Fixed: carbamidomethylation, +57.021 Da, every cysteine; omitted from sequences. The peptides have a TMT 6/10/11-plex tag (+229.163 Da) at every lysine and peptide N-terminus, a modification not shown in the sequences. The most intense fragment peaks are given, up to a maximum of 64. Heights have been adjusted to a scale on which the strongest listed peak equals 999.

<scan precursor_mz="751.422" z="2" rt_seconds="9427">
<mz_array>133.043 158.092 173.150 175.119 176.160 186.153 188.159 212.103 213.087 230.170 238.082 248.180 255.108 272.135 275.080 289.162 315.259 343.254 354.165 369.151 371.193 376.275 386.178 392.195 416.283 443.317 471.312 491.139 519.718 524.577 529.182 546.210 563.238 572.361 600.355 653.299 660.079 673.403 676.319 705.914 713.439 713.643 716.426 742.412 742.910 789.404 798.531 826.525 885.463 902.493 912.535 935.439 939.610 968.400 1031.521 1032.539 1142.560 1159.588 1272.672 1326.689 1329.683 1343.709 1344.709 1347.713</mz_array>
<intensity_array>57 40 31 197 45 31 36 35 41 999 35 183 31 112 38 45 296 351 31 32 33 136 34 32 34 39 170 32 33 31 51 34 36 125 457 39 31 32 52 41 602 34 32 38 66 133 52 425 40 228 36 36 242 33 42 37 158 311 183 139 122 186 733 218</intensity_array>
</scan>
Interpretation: LQELLLCNNR
Reliability: 0.99
Modified residues: only the fixed ones
Chemical formula: C61[13C]4H113N18[15N]O19S
Calculated monoisotopic mass: 1500.8285 Da
Intensity explained: 66%
Backbone bonds with an ion: 8 of 9
Protein match: Geranylgeranyl transferase type-2 subunit alpha (RABGGTA, Q92696)
Location: 510-519
Protein's organism: Homo sapiens
Measured neutral mass: 1500.829 Da
Fragment assignments: 175.119 y(1), 289.162 y(2), 563.238 y(4), 676.319 y(5), 789.404 y(6), 902.493 y(7), 1031.521 y(8), 1159.588 y(9), 343.254 b(1), 471.312 b(2), 600.355 b(3), 713.439 b(4), 826.525 b(5), 939.610 b(6), 158.092 y(1)-NH3, 272.135 y(2)-NH3, 386.178 y(3)-NH3, 546.210 y(4)-NH3, 885.463 y(7)-NH3, 1142.560 y(9)-NH3, 315.259 a(1), 443.317 a(2), 572.361 a(3), 798.531 a(5), 742.412 parent-H2O 2+, 742.910 parent-NH3 2+, 275.080 internal CN, 371.193 internal QEL, 133.043 imm. C(cam), 230.170 intact tag

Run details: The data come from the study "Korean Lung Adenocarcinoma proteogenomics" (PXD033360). The biological source of the sample is Homo sapiens. Sample details: material: lung tissue; clinical group: never-smoker lung adenocarcinoma without EGFR or ALK alteration; extract: tryptic peptides, high-pH reversed-phase fraction, global proteome; fraction: 19. Digestion was done with trypsin. The mass spectrometer used was Q Exactive, with HCD as the fragmentation method.